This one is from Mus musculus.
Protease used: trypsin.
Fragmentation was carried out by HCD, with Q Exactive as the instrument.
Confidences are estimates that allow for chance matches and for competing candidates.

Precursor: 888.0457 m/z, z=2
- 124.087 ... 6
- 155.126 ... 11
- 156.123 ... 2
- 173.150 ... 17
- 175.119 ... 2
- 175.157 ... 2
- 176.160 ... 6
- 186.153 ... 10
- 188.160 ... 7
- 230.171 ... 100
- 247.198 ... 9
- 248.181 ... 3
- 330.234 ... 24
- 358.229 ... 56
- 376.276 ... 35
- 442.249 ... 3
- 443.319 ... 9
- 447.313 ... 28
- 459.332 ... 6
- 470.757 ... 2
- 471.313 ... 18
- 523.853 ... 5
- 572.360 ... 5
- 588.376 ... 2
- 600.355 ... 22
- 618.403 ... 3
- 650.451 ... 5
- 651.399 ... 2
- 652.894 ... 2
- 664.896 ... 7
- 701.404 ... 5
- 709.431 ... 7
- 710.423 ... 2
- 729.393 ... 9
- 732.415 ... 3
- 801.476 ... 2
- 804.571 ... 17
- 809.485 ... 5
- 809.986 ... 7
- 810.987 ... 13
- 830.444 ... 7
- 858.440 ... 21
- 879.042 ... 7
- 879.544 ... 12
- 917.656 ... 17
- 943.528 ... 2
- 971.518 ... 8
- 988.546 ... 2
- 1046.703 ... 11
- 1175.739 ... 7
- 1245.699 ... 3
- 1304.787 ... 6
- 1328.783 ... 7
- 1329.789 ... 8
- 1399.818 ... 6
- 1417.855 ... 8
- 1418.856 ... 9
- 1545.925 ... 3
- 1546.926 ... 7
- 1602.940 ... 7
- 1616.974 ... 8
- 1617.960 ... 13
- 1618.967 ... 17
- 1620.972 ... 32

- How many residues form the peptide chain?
  The peptide has 9 residues.

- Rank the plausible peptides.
  [TMT6plex]-QLEEEIK[TMT6plex]AK[TMT6plex]
Conf.: firm, 99%
Alternative assignments: -

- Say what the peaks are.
  - whole tag, 230.171
- a1+, 330.234
- b1+, 358.229
- y1+, 376.276
- a2+, 443.319
- y2+, 447.313
- y4++, 459.332
- b2+, 471.313
- y5++, 523.853
- a3+, 572.360
- y6++, 588.376
- b3+, 600.355
- y7++, 652.894
- b7++, 664.896
- a4+, 701.404
- y8++, 709.431
- b4+, 729.393
- y3+, 804.571
- a5+, 830.444
- b5+, 858.440
- precursor-H2O++, 879.042
- precursor-H2O++ 13C, 879.544
- y4+, 917.656
- a6+, 943.528
- b6+, 971.518
- y5+, 1046.703
- y6+, 1175.739
- y7+, 1304.787
- b7+, 1328.783
- b7+ 13C, 1329.789
- b8+, 1399.818
- y8+, 1417.855
- y8+ 13C, 1418.856